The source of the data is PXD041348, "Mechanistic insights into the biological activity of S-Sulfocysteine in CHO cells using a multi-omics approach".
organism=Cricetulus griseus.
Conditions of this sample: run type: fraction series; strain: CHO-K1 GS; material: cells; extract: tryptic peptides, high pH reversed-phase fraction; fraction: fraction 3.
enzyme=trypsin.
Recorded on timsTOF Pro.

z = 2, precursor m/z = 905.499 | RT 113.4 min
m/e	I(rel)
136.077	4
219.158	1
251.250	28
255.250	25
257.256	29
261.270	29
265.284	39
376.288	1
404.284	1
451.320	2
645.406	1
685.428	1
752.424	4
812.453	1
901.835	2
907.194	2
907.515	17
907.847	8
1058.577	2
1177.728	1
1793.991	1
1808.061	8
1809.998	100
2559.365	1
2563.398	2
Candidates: {"[TMTpro]-VAGGYPFEAYK[TMTpro]": "90%"}
Chemical formula: C74[13C]14H130N14[15N]4O22
Calculated mass: 1808.9958 Da
Cleavages seen: 4 of 10
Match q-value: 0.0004
Observed mass: 1808.983 Da
Residues the ladder does not order: A2-Y5, P6-E8, A9-Y10
Peak annotations:
immonium Y	136.077
a1	376.288
b1	404.284
y1	451.320
y3	685.428
b5	752.424
y6	1058.577
parent	1809.998